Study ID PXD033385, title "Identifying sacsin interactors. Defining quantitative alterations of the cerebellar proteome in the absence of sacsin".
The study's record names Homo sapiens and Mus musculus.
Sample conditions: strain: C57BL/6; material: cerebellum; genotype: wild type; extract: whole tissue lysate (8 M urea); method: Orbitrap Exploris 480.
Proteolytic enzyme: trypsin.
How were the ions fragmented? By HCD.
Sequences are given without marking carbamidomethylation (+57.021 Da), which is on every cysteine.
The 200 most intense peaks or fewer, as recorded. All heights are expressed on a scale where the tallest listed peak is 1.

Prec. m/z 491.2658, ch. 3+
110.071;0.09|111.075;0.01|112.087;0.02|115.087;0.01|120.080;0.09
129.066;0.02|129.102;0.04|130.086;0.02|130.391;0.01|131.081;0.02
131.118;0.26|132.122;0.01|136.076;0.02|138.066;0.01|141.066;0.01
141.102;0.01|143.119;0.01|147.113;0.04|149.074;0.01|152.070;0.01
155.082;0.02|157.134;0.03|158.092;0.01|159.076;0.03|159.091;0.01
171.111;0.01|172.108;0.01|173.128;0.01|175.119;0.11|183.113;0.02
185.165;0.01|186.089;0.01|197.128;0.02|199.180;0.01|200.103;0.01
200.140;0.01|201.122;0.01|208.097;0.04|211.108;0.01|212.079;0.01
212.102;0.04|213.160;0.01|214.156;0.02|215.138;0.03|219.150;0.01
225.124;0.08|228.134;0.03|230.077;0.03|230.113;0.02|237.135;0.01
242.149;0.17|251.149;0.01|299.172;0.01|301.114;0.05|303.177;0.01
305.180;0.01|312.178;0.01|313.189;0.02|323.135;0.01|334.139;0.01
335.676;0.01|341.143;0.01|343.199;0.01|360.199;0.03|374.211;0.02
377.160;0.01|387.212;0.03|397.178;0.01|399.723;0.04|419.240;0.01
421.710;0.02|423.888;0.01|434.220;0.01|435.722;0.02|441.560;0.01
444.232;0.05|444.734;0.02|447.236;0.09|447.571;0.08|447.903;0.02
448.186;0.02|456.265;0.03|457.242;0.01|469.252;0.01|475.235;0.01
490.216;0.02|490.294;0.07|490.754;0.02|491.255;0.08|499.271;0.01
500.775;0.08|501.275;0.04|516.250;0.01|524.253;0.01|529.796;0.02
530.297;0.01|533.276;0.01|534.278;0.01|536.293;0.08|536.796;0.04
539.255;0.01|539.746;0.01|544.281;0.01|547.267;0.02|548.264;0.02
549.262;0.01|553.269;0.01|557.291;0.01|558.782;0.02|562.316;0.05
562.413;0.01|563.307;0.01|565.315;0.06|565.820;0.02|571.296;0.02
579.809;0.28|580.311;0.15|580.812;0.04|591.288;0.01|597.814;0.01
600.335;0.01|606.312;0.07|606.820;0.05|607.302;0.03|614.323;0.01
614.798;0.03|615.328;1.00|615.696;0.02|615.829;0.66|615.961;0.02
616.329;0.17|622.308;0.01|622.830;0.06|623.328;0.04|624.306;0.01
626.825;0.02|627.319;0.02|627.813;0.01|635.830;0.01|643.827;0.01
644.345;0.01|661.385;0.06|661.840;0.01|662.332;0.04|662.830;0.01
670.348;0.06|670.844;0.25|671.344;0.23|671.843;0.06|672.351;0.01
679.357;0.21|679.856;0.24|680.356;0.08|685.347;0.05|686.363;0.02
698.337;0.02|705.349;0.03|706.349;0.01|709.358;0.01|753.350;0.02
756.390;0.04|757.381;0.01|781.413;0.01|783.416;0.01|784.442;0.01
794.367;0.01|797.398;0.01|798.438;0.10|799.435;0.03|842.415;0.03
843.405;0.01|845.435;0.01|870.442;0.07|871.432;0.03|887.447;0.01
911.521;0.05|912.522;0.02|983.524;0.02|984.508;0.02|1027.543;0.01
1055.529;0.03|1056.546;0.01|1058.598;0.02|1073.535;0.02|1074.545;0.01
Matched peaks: 147.11 is y1, 562.32 is y4, 661.39 is y5, 798.44 is y6, 399.72 is y6^2, 911.52 is y7, 456.27 is y7^2, 1058.60 is y8, 529.80 is y8^2, 565.32 is y9^2, 622.83 is y10^2, 679.86 is y11^2, 228.13 is b2, 129.10 is y1-18, 130.09 is y1-17, 781.41 is y6-17, 614.32 is y10-17^2, 670.84 is y11-18^2, 211.11 is b2-17, 200.14 is a2, 301.11 is int(NDA), 334.14 is int(DAF), 469.25 is int(AFLH), 110.07 is imm. H, 112.09 is imm. R-17, 120.08 is imm. F, 111.08 is imm. H M+1, 530.30 is y8^2 M+1, 565.82 is y9^2 M+1, 623.33 is y10^2 M+1, 671.34 is y11-18^2 M+1, 671.84 is y11-18^2 M+2, 672.35 is y11-18^2 M+3, 680.36 is y11^2 M+1, 799.44 is y6 M+1, 912.52 is y7 M+1
Putative IDs: {"INDAFLHVMQRK": "confident"}
PTMs: none
Mass error: -0.7 ppm
Share of listed intensity explained: 24%
Bonds covered: 9 of 11
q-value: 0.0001
Source protein: Quinone oxidoreductase-like protein 2 (Cryzl2, Q3UNZ8)
Protein positions: 329-340
Organism: Mus musculus